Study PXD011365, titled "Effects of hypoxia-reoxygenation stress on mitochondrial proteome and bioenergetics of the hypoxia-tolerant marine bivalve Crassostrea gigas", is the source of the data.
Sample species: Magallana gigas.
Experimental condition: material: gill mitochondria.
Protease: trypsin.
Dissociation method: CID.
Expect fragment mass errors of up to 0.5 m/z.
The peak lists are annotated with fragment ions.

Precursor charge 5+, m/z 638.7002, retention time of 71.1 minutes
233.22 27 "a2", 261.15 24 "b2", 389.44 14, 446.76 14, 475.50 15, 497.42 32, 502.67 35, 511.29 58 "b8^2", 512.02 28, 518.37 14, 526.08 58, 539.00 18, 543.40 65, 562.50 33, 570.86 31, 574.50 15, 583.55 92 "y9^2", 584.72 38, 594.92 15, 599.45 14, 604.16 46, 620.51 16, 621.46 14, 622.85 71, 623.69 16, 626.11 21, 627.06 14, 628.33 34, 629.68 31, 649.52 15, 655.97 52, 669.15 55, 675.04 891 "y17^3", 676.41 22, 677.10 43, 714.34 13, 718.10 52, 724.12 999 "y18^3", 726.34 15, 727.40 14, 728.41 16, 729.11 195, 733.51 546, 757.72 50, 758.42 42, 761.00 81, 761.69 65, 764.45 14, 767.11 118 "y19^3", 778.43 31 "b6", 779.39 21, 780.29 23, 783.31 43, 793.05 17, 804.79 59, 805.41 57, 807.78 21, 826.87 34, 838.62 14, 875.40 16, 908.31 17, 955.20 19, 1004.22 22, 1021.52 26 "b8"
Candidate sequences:
* FIKEMENEFGVDHVYSVDTFNEMRPR | almost certain
Elemental formula: C141H209N37O44S2
Theoretical neutral mass: 3188.4696 Da
Explained intensity: 49%
Cleavages seen: 6 of 25